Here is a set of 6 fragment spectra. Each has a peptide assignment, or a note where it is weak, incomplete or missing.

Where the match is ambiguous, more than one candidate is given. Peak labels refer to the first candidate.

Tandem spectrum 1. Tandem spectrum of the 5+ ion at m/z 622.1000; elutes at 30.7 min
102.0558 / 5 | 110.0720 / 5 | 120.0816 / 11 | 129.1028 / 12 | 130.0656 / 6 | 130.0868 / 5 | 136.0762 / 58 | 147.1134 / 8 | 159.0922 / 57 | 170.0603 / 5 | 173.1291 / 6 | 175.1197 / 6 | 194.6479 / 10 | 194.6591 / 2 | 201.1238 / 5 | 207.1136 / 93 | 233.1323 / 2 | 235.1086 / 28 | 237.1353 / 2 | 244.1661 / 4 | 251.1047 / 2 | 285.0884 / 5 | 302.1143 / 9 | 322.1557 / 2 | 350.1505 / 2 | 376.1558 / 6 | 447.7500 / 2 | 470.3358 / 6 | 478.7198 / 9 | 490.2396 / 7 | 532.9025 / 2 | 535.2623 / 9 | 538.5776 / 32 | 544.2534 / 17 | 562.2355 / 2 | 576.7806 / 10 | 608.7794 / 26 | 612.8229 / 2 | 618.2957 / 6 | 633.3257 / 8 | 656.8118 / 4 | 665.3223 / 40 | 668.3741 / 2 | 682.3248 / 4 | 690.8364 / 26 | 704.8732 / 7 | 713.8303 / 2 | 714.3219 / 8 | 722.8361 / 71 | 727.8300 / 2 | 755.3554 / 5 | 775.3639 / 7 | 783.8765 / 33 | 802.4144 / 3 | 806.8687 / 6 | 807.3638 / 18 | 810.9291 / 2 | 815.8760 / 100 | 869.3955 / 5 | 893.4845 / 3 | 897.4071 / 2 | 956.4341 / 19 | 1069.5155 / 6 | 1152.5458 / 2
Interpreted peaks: imm(E) = 102.0558; imm(H) = 110.0720; imm(Y) = 136.0762; imm(W) = 159.0922; internal IS-28 = 173.1291; y1 = 175.1197; internal IS = 201.1238; internal AY-28 = 207.1136; internal AY = 235.1086; internal WD = 302.1143; internal YW-28 = 322.1557; internal YW = 350.1505; internal DIM(+15.99) = 376.1558; y8(2+) = 478.7198; y4 = 490.2396; y9(2+) = 535.2623; y13(3+) = 544.2534; internal WDIM(+15.99) = 562.2355; y10-64(2+) = 576.7806; y10(2+) = 608.7794; y5 = 618.2957; y11-64(2+) = 633.3257; y11-17(2+) = 656.8118; y11(2+) = 665.3223; y12-64(2+) = 690.8364; y12-18(2+) = 713.8303; y12-17(2+) = 714.3219; y12(2+) = 722.8361; y6 = 755.3554; y13-64(2+) = 783.8765; y13-18(2+) = 806.8687; y13-17(2+) = 807.3638; y13(2+) = 815.8760; y7 = 869.3955; y14(2+) = 897.4071; y8 = 956.4341; y9 = 1069.5155
Likeliest peptide: KEALQGVGDMGRAYWDIM(+15.99)ISNHQNSNR
Confidence in the match: 90%
Bonds covered: 12 of 26

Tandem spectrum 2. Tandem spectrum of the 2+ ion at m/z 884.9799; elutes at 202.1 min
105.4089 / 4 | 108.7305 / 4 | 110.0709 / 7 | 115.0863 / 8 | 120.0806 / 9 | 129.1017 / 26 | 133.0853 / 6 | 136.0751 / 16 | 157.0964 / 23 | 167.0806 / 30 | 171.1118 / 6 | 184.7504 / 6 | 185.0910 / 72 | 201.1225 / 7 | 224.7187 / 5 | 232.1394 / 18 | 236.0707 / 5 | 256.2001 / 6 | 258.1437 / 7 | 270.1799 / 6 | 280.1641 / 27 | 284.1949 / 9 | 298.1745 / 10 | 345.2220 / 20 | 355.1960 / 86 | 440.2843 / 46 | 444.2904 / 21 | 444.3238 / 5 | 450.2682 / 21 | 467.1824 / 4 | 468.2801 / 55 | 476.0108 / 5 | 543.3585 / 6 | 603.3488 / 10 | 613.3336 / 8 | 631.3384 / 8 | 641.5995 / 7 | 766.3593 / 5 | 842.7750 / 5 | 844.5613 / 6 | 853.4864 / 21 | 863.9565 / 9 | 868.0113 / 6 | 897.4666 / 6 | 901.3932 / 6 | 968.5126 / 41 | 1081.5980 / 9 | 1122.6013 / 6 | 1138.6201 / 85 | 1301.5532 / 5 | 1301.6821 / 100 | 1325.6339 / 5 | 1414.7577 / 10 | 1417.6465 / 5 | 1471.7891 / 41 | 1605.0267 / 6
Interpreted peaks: imm(F) = 120.0806; imm(Y) = 136.0751; a2 = 157.0964; b2-18 = 167.0806; internal IG = 171.1118; b2 = 185.0910; internal SI = 201.1225; y2 = 232.1394; internal SIG = 258.1437; a3 = 270.1799; b3-18 = 280.1641; internal IGI = 284.1949; b3 = 298.1745; y3 = 345.2220; b4 = 355.1960; a5 = 440.2843; y4 = 444.2904; b5-18 = 450.2682; b5 = 468.2801; y5 = 543.3585; a6 = 603.3488; b6-18 = 613.3336; b6 = 631.3384; y7 = 853.4864; y8 = 968.5126; y9 = 1081.5980; y10 = 1138.6201; y11 = 1301.6821; y12 = 1414.7577; y13 = 1471.7891
Likeliest peptide: PSIGIYGLDFYVVLGR
Confidence in the match: 99%
Bonds covered: 12 of 15

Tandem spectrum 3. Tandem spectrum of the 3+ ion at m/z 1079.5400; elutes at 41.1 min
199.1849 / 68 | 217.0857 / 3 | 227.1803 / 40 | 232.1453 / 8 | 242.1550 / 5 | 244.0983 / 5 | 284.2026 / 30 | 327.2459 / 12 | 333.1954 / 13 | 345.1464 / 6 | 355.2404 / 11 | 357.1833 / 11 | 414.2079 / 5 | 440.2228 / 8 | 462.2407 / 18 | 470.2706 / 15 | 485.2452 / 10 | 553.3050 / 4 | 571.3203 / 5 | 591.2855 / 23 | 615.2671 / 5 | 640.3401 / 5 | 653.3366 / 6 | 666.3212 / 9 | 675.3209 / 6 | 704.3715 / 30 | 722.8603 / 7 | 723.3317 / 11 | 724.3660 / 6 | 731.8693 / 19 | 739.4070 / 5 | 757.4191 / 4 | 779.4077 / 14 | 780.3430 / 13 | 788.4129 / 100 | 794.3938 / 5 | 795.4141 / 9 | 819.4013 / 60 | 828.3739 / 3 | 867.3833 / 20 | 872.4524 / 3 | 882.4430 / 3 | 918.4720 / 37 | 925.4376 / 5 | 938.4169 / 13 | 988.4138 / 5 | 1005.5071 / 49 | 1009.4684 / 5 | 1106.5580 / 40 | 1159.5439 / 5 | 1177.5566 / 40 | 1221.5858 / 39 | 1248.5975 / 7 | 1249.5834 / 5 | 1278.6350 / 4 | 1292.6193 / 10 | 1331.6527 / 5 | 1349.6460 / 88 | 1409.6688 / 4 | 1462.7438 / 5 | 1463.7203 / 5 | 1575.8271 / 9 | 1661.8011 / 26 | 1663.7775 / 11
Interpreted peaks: y13(2+) = 675.3209; y14-18(2+) = 722.8603; y14-17(2+) = 723.3317; y12 = 1292.6193; b15 = 1661.8011
Likeliest peptide: QKTGTAEMSSILEERILGADTSVDLEETGR
Confidence in the match: 60%
Alternatives: other 40%

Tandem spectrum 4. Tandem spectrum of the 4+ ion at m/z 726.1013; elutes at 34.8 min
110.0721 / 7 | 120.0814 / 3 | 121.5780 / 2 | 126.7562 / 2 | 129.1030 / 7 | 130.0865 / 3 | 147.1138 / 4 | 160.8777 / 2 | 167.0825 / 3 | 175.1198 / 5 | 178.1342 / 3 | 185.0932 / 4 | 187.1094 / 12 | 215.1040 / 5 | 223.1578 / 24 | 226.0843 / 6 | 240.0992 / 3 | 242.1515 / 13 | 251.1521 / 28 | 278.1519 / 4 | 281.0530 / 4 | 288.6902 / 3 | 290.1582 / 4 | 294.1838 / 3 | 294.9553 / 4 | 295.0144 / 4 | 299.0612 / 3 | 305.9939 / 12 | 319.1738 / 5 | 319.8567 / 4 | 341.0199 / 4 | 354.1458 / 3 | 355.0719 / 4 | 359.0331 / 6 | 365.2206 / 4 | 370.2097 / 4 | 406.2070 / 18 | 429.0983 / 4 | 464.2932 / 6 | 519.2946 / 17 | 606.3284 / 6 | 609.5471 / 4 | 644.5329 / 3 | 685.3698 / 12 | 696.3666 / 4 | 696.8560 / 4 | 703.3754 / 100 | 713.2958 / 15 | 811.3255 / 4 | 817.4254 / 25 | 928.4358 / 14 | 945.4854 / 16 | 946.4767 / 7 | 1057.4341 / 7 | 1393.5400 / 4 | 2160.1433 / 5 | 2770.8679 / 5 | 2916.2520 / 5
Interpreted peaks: imm(H) = 110.0721; internal PS-18 = 167.0825; y1 = 175.1198; internal PS = 185.0932; internal SV = 187.1094; a2 = 223.1578; internal LQ = 242.1515; b2 = 251.1521; y3 = 319.1738; internal LQQ = 370.2097; y4 = 406.2070; y5 = 519.2946; y6 = 606.3284; y7-18 = 685.3698; y7 = 703.3754; b6 = 713.2958; y8 = 817.4254; y9 = 945.4854; b10 = 1057.4341
Likeliest peptide: HISMEDSGAEKENTSVLQQNPSLSGSR
Confidence in the match: 90%
Bonds covered: 11 of 26

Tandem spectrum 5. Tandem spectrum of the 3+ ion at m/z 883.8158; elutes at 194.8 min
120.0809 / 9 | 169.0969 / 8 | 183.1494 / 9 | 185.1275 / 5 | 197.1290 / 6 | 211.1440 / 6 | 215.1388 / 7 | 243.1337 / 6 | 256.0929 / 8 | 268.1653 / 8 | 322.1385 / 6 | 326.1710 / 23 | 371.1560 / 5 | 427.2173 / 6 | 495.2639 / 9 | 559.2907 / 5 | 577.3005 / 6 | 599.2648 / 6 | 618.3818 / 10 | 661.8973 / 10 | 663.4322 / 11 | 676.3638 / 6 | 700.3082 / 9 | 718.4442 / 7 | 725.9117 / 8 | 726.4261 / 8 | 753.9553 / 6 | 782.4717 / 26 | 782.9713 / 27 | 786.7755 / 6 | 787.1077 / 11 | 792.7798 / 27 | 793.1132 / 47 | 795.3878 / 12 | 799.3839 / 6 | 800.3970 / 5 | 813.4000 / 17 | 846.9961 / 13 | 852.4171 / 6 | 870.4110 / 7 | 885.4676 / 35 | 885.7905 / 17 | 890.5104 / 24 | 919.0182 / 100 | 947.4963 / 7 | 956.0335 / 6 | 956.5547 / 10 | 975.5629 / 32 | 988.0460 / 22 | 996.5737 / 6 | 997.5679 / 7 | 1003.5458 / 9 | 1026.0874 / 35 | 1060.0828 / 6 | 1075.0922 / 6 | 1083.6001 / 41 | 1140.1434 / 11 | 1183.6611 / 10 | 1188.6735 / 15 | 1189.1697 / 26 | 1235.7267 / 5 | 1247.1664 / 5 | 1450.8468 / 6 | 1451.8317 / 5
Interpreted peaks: internal PL-28 = 183.1494; internal AL = 185.1275; internal TL-18 = 197.1290; internal PL = 211.1440; internal TL = 215.1388; b3-18 = 256.0929; internal DPL = 326.1710; b4 = 371.1560; internal PLDT = 427.2173; b6 = 599.2648; y12(2+) = 618.3818; y13(2+) = 661.8973; b7 = 700.3082; y14(2+) = 718.4442; y15(2+) = 753.9553; y16(2+) = 782.4717; y16(2+) isotope = 782.9713; y24(3+) = 792.7798; y24(3+) isotope = 793.1132; b8-18 = 795.3878; b8 = 813.4000; y17(2+) = 846.9961; b9-18 = 852.4171; b9 = 870.4110; y18(2+) = 890.5104; y19(2+) = 919.0182; y20(2+) = 975.5629; y21(2+) = 1026.0874; y22-17(2+) = 1075.0922; y22(2+) = 1083.6001; y23(2+) = 1140.1434; y24(2+) = 1188.6735; y24(2+) isotope = 1189.1697
Likeliest peptide: ASDPLDTLGSEGALSPGGVASLLRLPR
Confidence in the match: 99%
Bonds covered: 13 of 26

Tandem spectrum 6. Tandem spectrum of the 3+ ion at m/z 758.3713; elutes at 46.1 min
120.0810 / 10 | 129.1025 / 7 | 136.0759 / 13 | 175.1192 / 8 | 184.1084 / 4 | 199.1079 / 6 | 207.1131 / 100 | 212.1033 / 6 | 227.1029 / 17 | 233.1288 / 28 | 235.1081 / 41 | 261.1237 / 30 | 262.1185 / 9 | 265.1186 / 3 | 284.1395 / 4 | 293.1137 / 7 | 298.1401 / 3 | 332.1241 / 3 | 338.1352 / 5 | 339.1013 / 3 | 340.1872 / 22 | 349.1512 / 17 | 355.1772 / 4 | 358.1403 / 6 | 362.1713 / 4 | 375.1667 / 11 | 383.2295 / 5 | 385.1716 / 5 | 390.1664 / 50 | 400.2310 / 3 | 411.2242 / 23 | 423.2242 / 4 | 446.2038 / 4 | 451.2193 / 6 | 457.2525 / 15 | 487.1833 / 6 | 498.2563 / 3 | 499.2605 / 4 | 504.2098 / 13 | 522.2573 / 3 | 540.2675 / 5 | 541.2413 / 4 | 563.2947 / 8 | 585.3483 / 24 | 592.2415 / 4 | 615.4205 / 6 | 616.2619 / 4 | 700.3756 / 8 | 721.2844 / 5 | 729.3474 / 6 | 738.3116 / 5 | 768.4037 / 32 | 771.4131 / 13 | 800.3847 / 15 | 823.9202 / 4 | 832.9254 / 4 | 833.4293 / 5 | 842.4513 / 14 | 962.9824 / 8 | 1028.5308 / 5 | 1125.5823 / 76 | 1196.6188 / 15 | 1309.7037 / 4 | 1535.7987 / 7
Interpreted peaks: imm(F) = 120.0810; imm(Y) = 136.0759; y1 = 175.1192; internal NP-28 = 184.1084; internal EP-28 = 199.1079; a2 = 207.1131; internal NP = 212.1033; internal EP = 227.1029; internal PY-28 = 233.1288; b2 = 235.1081; internal PY = 261.1237; internal FN = 262.1185; internal YE-28 = 265.1186; internal PW = 284.1395; internal YE = 293.1137; b3-17 = 332.1241; internal PEL = 340.1872; b3 = 349.1512; internal APW = 355.1772; internal NPY = 375.1667; internal PYE = 390.1664; y3 = 400.2310; internal PELA = 411.2242; b4 = 446.2038; y4 = 457.2525; internal NPYE = 504.2098; internal PWAAD = 541.2413; y10(2+) = 563.2947; y5 = 585.3483; b5-17 = 592.2415; internal PYEPE = 616.2619; y6 = 700.3756; b6-17 = 721.2844; internal PYEPEL = 729.3474; b6 = 738.3116; y14(2+) = 768.4037; y7 = 771.4131; y15-18(2+) = 823.9202; y15(2+) = 832.9254; y15(2+) isotope = 833.4293; y8 = 842.4513; y17(2+) = 962.9824; y9 = 1028.5308; y10 = 1125.5823; y11 = 1196.6188; y12 = 1309.7037; y14 = 1535.7987
Likeliest peptide: SFNPYEPELAPWAADKGPQR
Confidence in the match: 99%
Bonds covered: 16 of 19

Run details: Taxon: Homo sapiens. The method of fragmentation was HCD.